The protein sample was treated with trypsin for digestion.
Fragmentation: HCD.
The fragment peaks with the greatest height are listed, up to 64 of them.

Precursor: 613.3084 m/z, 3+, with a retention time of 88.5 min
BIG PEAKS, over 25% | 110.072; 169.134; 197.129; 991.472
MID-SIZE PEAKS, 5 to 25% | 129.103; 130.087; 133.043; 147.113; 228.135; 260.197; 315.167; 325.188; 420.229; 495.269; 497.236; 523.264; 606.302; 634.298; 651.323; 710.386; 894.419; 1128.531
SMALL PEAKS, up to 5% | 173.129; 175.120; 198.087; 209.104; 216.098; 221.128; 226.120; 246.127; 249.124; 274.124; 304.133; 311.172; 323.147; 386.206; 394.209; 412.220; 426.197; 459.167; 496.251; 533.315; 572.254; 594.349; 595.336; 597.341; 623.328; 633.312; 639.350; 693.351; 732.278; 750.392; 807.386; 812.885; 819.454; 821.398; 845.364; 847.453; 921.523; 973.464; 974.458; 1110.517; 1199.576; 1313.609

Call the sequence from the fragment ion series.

The neutral mass of the precursor (m/z 613.3084, 3+) is 1836.903 Da.

The y series goes from the C-terminus, and its starting value is water plus a proton (19.018):
y1 147.113: +128.095 = K
y2 260.197: +113.084 = L/I
y3 420.229: +160.032 = C(+57.02)
y4 533.315: +113.086 = L/I
y5 693.351: +160.036 = C(+57.02)
y6 807.386: +114.035 = N
y7 894.419: +87.033 = S
y8 991.472: +97.053 = P
y9 1128.531: +137.059 = H
y10 1199.576: +71.045 = A
y11 1313.609: +114.033 = N
The whole peptide (MH+) lies 524.30 above the last y ion, matching an unassigned stretch

b series, read from the N-terminus, beginning at a proton (1.007):
b2 197.129: +196.122 = possibly P + V
b3 325.188: +128.059 = Q
b4 412.220: +87.032 = S
b6 639.350: +227.130 = possibly A + R, or L/I + N, or Q + V
b7 710.386: +71.036 = A

Joining the ladders at b 412.220 and y 1313.609: 113.09 = L/I

Result: [196.122]QSLNAHPSNC[Carbamidomethyl]LC[Carbamidomethyl]LK, incomplete where a mass is shown. L stands for leucine or isoleucine, which have the same mass.

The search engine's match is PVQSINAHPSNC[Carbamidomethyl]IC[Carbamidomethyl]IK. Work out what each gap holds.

- PV: calculated 196.121, observed 196.122
Its calculated mass is 1836.897 Da, and the precursor gives 1836.903.

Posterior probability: 99%
Peak assignments: 147.11 y1, 260.20 y2, 420.23 y3, 533.32 y4, 693.35 y5, 807.39 y6, 894.42 y7, 991.47 y8, 1128.53 y9, 1199.58 y10, 1313.61 y11, 821.40 y14++, 197.13 b2, 325.19 b3, 412.22 b4, 639.35 b6, 710.39 b7, 129.10 y1-H2O, 130.09 y1-NH3, 973.46 y8-H2O, 1110.52 y9-H2O, 812.89 y14-NH3++, 394.21 b4-H2O, 169.13 a2, 198.09 internal QS-H2O, 209.10 internal AH, 216.10 internal QS, 228.14 internal VQ, 246.13 internal C[Carbamidomethyl]I-CO, 274.12 internal C[Carbamidomethyl]I, 315.17 internal VQS, 323.15 internal NAH, 386.21 internal SINA, 459.17 internal PSNC[Carbamidomethyl], 572.25 internal PSNC[Carbamidomethyl]I, 732.28 internal PSNC[Carbamidomethyl]IC[Carbamidomethyl], 110.07 imm(H), 133.04 imm(C(cam))